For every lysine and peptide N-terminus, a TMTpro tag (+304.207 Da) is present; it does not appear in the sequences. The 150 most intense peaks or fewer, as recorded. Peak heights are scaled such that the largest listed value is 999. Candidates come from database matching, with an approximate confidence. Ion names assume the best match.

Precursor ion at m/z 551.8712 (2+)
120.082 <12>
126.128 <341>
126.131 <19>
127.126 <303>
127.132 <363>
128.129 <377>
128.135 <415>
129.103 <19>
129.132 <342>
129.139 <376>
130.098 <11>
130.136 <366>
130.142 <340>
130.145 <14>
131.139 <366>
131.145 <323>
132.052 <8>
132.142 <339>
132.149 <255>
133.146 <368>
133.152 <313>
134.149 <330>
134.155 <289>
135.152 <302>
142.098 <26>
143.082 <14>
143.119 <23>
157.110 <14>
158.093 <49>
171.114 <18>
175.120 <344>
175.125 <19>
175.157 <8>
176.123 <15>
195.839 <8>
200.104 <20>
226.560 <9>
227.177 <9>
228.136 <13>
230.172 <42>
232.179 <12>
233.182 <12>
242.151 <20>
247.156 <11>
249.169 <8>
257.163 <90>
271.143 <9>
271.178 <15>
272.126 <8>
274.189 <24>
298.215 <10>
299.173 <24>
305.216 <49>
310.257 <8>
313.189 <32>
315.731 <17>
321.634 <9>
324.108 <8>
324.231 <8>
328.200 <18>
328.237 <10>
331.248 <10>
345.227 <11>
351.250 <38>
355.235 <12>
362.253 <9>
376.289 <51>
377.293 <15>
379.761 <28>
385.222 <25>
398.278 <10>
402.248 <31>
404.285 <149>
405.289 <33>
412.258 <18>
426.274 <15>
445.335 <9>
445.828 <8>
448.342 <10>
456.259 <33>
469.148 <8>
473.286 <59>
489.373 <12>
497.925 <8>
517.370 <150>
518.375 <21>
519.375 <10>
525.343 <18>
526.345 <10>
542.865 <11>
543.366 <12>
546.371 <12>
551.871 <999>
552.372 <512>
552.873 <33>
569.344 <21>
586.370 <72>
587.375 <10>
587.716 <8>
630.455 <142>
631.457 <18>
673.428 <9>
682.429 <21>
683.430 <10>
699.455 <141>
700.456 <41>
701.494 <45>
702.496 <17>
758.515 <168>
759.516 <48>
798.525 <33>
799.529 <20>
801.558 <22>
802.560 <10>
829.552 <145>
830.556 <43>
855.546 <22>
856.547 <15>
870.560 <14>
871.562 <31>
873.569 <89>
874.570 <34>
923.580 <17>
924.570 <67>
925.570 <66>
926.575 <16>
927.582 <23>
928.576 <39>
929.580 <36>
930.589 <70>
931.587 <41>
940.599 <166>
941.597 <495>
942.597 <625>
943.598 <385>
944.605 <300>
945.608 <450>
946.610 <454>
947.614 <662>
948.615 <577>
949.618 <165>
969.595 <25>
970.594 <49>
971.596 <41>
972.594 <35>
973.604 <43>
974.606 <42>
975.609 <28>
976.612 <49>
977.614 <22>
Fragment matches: 175.120 y1 | 274.189 y2 | 345.227 y3 | 402.248 y4 | 473.286 y5 | 586.370 y6 | 699.455 y7 | 404.285 b1 | 517.370 b2 | 630.455 b3 | 701.494 b4 | 758.515 b5 | 829.552 b6 | 157.110 y1-H2O | 158.093 y1-NH3 | 257.163 y2-NH3 | 328.200 y3-NH3 | 385.222 y4-NH3 | 456.259 y5-NH3 | 569.344 y6-NH3 | 682.429 y7-NH3 | 376.289 a1 | 489.373 a2 | 801.558 a6 | 542.865 precursor-H2O 2+ | 551.871 precursor 2+ | 200.104 AGA internal | 228.136 GAV internal | 242.151 LAG internal | 298.215 LLA internal | 299.173 AGAV internal | 313.189 LAGA internal | 355.235 LLAG internal | 305.216 intact tag | 126.128 reporter | 126.131 reporter | 127.126 reporter | 127.132 reporter | 128.129 reporter | 128.135 reporter | 129.132 reporter | 129.139 reporter | 130.136 reporter | 130.142 reporter | 130.145 reporter | 131.139 reporter | 131.145 reporter | 132.142 reporter | 132.149 reporter | 133.146 reporter | 133.152 reporter | 134.149 reporter | 134.155 reporter | 135.152 reporter | 176.123 y1 13C | 377.293 a1 13C | 405.289 b1 13C | 518.375 b2 13C | 519.375 b2 13C2 | 543.366 precursor-H2O 2+ 13C | 552.372 precursor 2+ 13C | 552.873 precursor 2+ 13C2 | 587.375 y6 13C | 631.457 b3 13C | 683.430 y7-NH3 13C | 700.456 y7 13C | 702.496 b4 13C | 759.516 b5 13C | 802.560 a6 13C | 830.556 b6 13C
Peptide call: VLLAGAVR, probability 99%
Mass error: +7.6 ppm
Explained intensity: 63%
Backbone bonds with an ion: 7 of 7

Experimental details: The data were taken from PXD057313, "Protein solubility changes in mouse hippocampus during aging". organism=Mus musculus. Hippocampal tissue fractions run on short gels, in-gel trypsin digestion, TMT18-plex labelling, pooled, basic pH RP fractionation, nano C18 90 min gradient LC-MS/MS on Orbitrap Exploris 480, data-dependent HCD. Proteins were subjected to digestion with trypsin. The peptide ions were fragmented by HCD; the mass spectrometer was Orbitrap Exploris 480.